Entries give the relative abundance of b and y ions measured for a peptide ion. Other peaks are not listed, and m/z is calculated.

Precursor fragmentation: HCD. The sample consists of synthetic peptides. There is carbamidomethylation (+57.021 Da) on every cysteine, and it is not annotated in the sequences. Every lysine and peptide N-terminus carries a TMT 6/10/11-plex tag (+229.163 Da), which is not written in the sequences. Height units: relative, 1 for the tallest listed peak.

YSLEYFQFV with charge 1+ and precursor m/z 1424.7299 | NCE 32
  393.234	0.24 <b1>
  480.266	0.33 <b2>
  593.350	0.27 <b3>
  722.392	1.00 <b4>
  885.456	0.60 <b5>
  1032.504	0.34 <y8>
  1160.583	0.36 <b7>
  1307.651	0.07 <b8>

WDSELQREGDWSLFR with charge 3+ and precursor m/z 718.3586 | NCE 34
  175.119	0.36 <y1>
  322.187	0.05 <y2>
  416.250	0.05 <b1>
  435.271	0.04 <y3>
  522.303	0.05 <y4>
  531.276	0.31 <b2>
  572.801	0.09 <b7²⁺>
  583.291	0.02 <y9²⁺>
  618.308	0.05 <b3>
  637.322	0.04 <b8²⁺>
  703.862	0.27 <y11²⁺>
  708.383	0.65 <y5>
  723.347	1.00 <b10²⁺>
  747.351	0.29 <b4>
  811.900	0.29 <y13²⁺>
  816.386	0.05 <b11²⁺>
  823.410	0.04 <y6>
  859.902	0.15 <b12²⁺>
  860.435	0.18 <b5>
  869.413	0.05 <y14²⁺>
  880.431	0.07 <y7>
  916.444	0.13 <b13²⁺>
  988.494	0.02 <b6>
  989.978	0.07 <b14²⁺>
  1009.474	0.07 <y8>

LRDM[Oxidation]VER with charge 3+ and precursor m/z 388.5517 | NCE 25
  175.119	0.99 <y1>
  202.119	0.05 <y3²⁺>
  250.181	0.19 <b2²⁺>
  275.636	0.03 <y4²⁺>
  304.162	0.56 <y2>
  307.695	0.89 <b3²⁺>
  333.150	0.02 <y5²⁺>
  343.254	0.14 <b1>
  381.212	0.20 <b4²⁺>
  403.230	0.69 <y3>
  411.200	0.03 <y6²⁺>
  430.747	0.23 <b5²⁺>
  495.268	1.00 <b6²⁺>
  550.265	0.18 <y4>
  614.382	0.03 <b3>
  665.292	0.07 <y5>

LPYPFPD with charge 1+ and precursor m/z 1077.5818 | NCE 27
  231.098	0.36 <y2>
  343.254	0.58 <b1>
  378.166	0.02 <y3>
  440.307	0.09 <b2>
  475.219	0.53 <y4>
  603.370	1.00 <b3>
  638.282	0.08 <y5>
  700.423	0.03 <b4>
  735.335	0.96 <y6>
  847.492	0.57 <b5>
  944.544	0.02 <b6>

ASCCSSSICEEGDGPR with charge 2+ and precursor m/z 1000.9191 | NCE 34
  175.119	0.04 <y1>
  272.172	0.02 <y2>
  301.207	0.09 <b1>
  329.193	1.00 <y3>
  388.239	0.05 <b2>
  501.242	0.12 <y5>
  548.270	0.04 <b3>
  630.284	0.06 <y6>
  708.301	0.03 <b4>
  795.333	0.03 <b5>
  882.365	0.04 <b6>
  919.357	0.03 <y8>
  969.397	0.04 <b7>
  1082.481	0.06 <b8>
  1206.505	0.02 <y11>
  1242.511	0.02 <b9>
  1293.538	0.02 <y12>
  1371.554	0.03 <b10>
  1500.597	0.03 <b11>
  1672.645	0.07 <b13>